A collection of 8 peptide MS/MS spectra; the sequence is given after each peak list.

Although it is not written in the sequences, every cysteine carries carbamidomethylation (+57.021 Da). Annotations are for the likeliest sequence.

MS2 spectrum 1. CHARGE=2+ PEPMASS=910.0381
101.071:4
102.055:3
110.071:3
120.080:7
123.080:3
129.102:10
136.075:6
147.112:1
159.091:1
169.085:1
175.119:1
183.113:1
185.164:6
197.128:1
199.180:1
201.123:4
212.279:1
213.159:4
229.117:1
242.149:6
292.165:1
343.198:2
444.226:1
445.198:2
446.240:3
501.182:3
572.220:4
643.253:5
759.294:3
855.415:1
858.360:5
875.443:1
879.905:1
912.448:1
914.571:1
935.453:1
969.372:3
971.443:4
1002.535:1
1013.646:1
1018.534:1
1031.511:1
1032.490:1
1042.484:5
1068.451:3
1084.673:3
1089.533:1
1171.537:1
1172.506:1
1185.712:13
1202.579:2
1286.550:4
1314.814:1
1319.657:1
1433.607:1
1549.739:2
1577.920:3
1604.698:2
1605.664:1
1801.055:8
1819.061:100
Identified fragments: y1+ = 175.12 | y8+ = 914.57 | y9+ = 1013.65 | y10+ = 1084.67 | y11+ = 1185.71 | y14+ = 1577.92 | b2+ = 242.15 | b3+ = 343.20 | precursor+ = 1819.06 | imm(Q) = 101.07 | imm(E) = 102.06 | imm(Y) = 136.08
Putative peptide: LQTYKTAVETAVLLLR
Estimated confidence: 90%
Cleavages seen: 7 of 15
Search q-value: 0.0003
Order not shown by the fragments: L1-Q2, Y4-K5, E9-L15

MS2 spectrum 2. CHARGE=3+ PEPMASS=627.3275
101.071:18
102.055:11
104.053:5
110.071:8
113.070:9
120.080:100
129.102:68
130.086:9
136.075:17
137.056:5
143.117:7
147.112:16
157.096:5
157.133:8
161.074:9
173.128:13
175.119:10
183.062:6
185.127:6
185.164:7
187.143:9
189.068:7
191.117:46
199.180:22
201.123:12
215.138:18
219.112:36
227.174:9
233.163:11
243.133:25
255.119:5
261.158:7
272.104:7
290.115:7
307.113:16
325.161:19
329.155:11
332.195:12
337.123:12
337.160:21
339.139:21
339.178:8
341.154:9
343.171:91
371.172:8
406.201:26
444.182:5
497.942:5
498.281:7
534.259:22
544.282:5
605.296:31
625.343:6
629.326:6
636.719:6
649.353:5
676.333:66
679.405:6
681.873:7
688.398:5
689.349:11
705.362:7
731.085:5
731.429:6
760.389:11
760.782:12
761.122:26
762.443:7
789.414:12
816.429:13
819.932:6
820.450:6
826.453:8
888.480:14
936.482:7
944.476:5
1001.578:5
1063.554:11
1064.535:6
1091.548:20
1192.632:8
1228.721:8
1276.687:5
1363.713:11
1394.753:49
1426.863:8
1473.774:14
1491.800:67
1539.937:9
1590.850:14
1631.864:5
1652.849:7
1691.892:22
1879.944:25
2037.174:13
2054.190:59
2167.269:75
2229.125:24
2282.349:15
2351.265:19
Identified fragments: y1+ = 175.12 | y4+ = 406.20 | y5+ = 534.26 | y6+ = 605.30 | y7+ = 676.33 | y8+ = 789.41 | y9+ = 936.48 | y10+ = 1064.54 | y11+ = 1192.63 | y13++ = 681.87 | y15+ = 1590.85 | y16+ = 1691.89 | b2+ = 189.07 | b3+ = 290.12 | b8+ = 816.43 | b9+ = 944.48 | b10+ = 1091.55 | y14-H2O+ = 1473.77 | b3-H2O+ = 272.10 | b4-H2O+ = 371.17 | a2+ = 161.07 | a10+ = 1063.55 | internal-FIA = 332.20 | imm(Q) = 101.07 | imm(E) = 102.06 | imm(M) = 104.05 | imm(F) = 120.08
Putative peptide: GMTVEGLKQFIAAQGSSR
Estimated confidence: 99%
Cleavages seen: 12 of 17
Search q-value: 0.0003
Order not shown by the fragments: G1-M2, V4-E5, G6-L7, G15-S17

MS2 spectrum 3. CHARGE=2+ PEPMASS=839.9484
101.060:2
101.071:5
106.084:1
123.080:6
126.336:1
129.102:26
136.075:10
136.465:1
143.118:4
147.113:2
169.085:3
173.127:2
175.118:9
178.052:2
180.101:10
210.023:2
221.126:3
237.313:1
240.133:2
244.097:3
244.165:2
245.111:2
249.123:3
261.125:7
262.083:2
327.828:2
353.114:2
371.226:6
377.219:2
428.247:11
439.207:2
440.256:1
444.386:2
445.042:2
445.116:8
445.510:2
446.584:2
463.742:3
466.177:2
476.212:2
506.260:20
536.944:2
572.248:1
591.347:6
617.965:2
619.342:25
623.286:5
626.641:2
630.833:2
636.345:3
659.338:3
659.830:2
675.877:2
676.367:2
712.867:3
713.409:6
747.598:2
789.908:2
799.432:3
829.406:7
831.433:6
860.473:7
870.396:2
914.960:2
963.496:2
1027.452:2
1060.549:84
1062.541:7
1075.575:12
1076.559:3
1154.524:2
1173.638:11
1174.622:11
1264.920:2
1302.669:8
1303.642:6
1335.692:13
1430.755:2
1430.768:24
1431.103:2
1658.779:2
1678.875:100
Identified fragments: y1+ = 175.12 | y8+ = 963.50 | y9+ = 1060.55 | y10+ = 1173.64 | y11+ = 1302.67 | y12+ = 1430.77 | b2+ = 249.12 | b3+ = 377.22 | b4+ = 506.26 | b5+ = 619.34 | a2+ = 221.13 | a5+ = 591.35 | precursor-NH3++ = 831.43 | precursor+ = 1678.88 | internal-KEL = 371.23 | imm(Q) = 101.07 | imm(Y) = 136.08
Putative peptide: TFKELPVNAQNYVR
Estimated confidence: 90%
Cleavages seen: 6 of 13
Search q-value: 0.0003
Source protein: Adenylosuccinate synthetase isozyme 2 (Adss2, P46664)
Order not shown by the fragments: T1-F2, V7-V13

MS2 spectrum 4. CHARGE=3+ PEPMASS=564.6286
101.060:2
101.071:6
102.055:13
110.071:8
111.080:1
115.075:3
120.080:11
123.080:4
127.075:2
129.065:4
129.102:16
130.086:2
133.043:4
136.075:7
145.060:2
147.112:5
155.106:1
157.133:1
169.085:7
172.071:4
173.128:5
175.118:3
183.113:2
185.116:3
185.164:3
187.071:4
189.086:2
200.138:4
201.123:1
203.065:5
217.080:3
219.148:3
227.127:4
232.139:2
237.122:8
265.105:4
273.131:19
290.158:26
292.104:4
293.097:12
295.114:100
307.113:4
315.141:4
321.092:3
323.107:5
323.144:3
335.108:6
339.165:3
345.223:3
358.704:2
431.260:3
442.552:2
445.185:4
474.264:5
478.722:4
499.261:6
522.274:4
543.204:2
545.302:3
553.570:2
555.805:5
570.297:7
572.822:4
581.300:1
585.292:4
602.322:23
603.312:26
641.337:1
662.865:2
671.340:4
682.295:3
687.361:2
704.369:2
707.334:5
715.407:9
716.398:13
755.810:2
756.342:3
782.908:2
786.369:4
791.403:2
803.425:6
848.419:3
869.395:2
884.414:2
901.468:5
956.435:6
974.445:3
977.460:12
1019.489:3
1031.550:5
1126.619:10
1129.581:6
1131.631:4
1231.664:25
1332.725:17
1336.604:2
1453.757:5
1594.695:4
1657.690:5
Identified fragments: y1+ = 147.11 | y4+ = 431.26 | y5+ = 545.30 | y6+ = 602.32 | y7+ = 715.41 | y9+ = 901.47 | b2+ = 172.07 | b7+ = 704.37 | b8+ = 791.40 | b9+ = 848.42 | b10+ = 977.46 | y1-H2O+ = 129.10 | y1-NH3+ = 130.09 | y6-NH3+ = 585.29 | imm(E) = 102.06 | imm(F) = 120.08
Putative peptide: NGVKFSASGELGNGNIK
Estimated confidence: 90%
Cleavages seen: 9 of 16
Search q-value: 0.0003
Source protein: Proliferating cell nuclear antigen (Pcna, P17918)
Order not shown by the fragments: N1-G2, V3-A7, G14-I16

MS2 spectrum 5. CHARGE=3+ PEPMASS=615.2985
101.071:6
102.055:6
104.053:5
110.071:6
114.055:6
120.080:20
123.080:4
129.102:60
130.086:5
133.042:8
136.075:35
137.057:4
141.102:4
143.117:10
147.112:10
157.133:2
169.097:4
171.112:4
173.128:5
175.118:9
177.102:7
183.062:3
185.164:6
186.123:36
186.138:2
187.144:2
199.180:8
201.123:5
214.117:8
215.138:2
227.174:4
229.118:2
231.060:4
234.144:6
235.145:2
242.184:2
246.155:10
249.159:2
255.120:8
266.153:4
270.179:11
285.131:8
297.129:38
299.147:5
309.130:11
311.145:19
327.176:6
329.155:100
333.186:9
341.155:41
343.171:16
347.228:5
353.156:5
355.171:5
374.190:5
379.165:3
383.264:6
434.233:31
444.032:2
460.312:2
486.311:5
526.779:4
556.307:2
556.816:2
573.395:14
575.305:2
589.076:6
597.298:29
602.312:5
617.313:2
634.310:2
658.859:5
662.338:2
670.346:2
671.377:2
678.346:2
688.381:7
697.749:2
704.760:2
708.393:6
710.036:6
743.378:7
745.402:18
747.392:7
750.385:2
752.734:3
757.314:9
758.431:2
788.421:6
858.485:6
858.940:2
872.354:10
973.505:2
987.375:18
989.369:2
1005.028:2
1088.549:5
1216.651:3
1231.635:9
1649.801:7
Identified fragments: y1+ = 175.12 | y2+ = 246.16 | y3+ = 333.19 | y4+ = 434.23 | y5+ = 597.30 | y5++ = 299.15 | y6+ = 757.31 | y6++ = 379.17 | b2+ = 242.18 | b4+ = 486.31 | b6+ = 688.38 | b7+ = 745.40 | b8+ = 858.49 | b9+ = 973.51 | b4-NH3++ = 235.15 | imm(M) = 104.05 | imm(C(cam)) = 133.04 | imm(Y) = 136.08
Putative peptide: KLLMMAGIDNCYTSAR
Estimated confidence: 99%
Cleavages seen: 12 of 15
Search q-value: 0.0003
Source protein: Small ribosomal subunit protein uS5 (Rps2, Q3TL20)
Order not shown by the fragments: K1-L2, L3-M4, M5-A6

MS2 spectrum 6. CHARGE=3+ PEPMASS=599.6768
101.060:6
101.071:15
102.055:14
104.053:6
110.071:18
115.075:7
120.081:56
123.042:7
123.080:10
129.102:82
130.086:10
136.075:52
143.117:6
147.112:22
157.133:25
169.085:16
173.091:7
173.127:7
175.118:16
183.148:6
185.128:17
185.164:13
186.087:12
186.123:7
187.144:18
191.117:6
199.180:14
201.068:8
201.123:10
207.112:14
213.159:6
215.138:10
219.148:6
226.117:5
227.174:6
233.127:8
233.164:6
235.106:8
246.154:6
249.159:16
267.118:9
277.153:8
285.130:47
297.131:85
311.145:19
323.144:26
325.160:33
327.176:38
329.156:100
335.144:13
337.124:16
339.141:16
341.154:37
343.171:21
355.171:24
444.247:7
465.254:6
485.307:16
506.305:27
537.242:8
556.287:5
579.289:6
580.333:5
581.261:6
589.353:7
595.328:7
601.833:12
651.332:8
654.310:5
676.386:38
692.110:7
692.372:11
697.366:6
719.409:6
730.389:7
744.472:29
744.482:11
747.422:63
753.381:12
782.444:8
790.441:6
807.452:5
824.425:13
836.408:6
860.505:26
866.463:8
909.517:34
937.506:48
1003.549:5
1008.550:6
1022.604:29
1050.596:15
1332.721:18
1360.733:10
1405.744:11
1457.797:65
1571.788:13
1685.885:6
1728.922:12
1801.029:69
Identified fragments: y1+ = 147.11 | y3++ = 187.14 | y5+ = 589.35 | y6+ = 676.39 | y7+ = 747.42 | y8+ = 860.51 | b2+ = 185.13 | b6+ = 719.41 | b7+ = 790.44 | b8+ = 937.51 | b9+ = 1050.60 | y1-H2O+ = 129.10 | y1-NH3+ = 130.09 | y7-NH3+ = 730.39 | a2+ = 157.13 | a8+ = 909.52 | a9+ = 1022.60 | imm(E) = 102.06 | imm(F) = 120.08 | imm(Y) = 136.08
Putative peptide: LAKKYDAFLASESLIK
Estimated confidence: 99%
Cleavages seen: 9 of 15
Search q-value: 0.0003
Order not shown by the fragments: L1-A2, K3-D6, E12-S13

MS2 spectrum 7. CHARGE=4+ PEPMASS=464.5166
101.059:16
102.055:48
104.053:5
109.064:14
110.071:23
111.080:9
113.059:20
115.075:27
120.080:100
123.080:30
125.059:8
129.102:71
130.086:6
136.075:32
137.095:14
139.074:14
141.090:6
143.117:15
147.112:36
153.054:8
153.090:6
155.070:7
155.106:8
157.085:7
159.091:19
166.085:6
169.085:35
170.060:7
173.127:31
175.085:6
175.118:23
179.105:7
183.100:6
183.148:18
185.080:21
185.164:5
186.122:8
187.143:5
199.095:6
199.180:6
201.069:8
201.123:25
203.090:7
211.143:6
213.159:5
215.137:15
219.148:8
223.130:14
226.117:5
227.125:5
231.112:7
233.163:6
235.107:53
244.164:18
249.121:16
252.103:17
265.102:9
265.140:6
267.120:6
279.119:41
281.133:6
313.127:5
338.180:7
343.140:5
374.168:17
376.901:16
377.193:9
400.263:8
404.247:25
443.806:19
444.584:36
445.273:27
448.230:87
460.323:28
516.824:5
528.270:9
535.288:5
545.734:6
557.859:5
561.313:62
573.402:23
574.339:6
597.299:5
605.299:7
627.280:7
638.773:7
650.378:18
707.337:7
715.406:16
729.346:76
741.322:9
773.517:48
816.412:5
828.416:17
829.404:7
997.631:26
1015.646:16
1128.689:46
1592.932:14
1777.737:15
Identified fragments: y1+ = 147.11 | y4+ = 460.32 | y5+ = 573.40 | y7+ = 773.52 | y8++ = 443.81 | y9+ = 1015.65 | y10++ = 557.86 | y14+ = 1592.93 | b5+ = 627.28 | b6+ = 741.32 | y1-H2O+ = 129.10 | y1-NH3+ = 130.09 | y9-H2O+ = 997.63 | a2+ = 235.11 | imm(E) = 102.06 | imm(H) = 110.07 | imm(F) = 120.08
Putative peptide: DFNHINVELSLLGKKK
Estimated confidence: 99%
Cleavages seen: 9 of 15
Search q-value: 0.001
Order not shown by the fragments: D1-F2, N3-I5, S10-L11, G13-K15

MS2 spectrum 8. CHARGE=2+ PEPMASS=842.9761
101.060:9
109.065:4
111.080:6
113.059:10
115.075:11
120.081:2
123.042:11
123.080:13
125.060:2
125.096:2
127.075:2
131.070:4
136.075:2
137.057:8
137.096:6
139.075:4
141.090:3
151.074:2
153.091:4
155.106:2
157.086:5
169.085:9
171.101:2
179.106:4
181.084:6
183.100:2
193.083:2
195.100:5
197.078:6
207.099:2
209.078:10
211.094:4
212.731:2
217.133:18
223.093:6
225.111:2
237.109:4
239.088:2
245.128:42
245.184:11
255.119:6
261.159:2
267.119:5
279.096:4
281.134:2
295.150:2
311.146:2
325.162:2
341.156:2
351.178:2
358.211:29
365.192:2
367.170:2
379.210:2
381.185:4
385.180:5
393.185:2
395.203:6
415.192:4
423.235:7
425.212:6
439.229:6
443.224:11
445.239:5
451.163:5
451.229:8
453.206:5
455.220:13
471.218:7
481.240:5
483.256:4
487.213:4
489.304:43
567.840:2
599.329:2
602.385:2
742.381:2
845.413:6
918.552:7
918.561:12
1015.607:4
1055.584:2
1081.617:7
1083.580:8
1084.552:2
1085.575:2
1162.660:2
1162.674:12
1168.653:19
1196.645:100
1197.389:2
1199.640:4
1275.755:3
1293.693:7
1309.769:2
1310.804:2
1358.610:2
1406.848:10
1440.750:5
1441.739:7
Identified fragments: y2+ = 245.18 | y4+ = 489.30 | y5+ = 602.39 | y12+ = 1406.85 | b2+ = 279.10 | b6+ = 742.38 | b10+ = 1196.65 | b11+ = 1293.69 | b12+ = 1440.75 | a10+ = 1168.65 | internal-IPF = 358.21 | imm(F) = 120.08 | imm(Y) = 136.08
Putative peptide: DYPPLRMPIIPFLL
Estimated confidence: 90%
Cleavages seen: 6 of 13
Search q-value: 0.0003
Order not shown by the fragments: D1-Y2, P3-R6, M7-I9

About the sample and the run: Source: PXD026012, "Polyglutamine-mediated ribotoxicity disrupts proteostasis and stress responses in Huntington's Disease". Species listed for the study: Homo sapiens and Mus musculus. Proteins were proteolysed with trypsin. Multiply charged fragments may be listed at their singly charged m/z, since the data were charge-deconvoluted.